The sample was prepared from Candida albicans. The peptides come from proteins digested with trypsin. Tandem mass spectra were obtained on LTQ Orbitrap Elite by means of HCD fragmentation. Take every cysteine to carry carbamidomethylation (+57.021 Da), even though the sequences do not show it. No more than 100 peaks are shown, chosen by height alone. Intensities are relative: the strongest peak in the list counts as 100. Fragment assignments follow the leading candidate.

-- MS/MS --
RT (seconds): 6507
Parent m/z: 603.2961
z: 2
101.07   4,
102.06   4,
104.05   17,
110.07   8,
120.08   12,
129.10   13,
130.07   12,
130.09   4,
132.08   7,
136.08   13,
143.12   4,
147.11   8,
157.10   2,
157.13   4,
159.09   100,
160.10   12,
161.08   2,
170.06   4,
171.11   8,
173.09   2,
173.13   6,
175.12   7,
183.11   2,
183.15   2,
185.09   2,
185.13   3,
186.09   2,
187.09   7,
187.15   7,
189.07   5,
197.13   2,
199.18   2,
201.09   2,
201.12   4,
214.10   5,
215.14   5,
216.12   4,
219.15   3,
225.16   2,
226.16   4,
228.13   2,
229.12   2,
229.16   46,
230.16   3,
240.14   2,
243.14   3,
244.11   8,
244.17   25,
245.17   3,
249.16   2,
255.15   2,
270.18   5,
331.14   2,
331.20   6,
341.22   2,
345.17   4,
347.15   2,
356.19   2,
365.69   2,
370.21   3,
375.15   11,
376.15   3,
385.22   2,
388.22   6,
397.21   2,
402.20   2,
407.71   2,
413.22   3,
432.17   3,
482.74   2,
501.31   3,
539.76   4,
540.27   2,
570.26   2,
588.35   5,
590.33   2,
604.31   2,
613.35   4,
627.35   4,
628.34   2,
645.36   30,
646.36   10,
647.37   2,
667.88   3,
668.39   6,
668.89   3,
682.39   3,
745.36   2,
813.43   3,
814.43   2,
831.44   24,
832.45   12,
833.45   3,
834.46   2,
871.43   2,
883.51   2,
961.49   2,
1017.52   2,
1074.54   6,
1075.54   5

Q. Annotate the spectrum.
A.
- 147.11: y1 +K
- 244.17: y2 +P
- 331.20: y3 +S
- 388.22: y4 +G
- 501.31: y5 +L
- 645.36: y7 +GS
- 831.44: y8 +W
- 1017.52: y9 +W
- 1074.54: y10 +G
- 189.07: b2 +MG
- 375.15: b3 +W
- 129.10: y1-H2O
- 130.09: y1-NH3
- 226.16: y2-H2O
- 370.21: y4-H2O
- 627.35: y7-H2O
- 813.43: y8-H2O
- 407.71: y8-NH3++
- 161.08: a2
- 347.15: a3
- 143.12: internal LG-CO
- 157.10: internal SP-CO
- 171.11: internal LG
- 173.13: internal SL-CO
- 183.11: internal SL-H2O
- 185.09: internal SP
- 201.12: internal SL
- 216.12: internal GW-CO
- 244.11: internal GW
- 331.14: internal WGS
- 104.05: immonium M
- 159.09: immonium W
- 160.10: immonium W iso1
- 245.17: y2 iso1
- 376.15: b3 iso1
- 646.36: y7 iso1
- 647.37: y7 iso2
- 814.43: y8-H2O iso1
- 832.45: y8 iso1
- 833.45: y8 iso2
- 834.46: y8 iso3
- 1075.54: y10 iso1

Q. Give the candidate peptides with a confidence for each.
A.
  MGWWGSLGSPK	99%

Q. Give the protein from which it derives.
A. Cytochrome b-c1 complex subunit 8, mitochondrial (QCR8, A0A1D8PHA2), residues 11 to 21.

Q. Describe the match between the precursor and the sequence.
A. With a calculated m/z of 603.2922, the error comes to +6.4 ppm.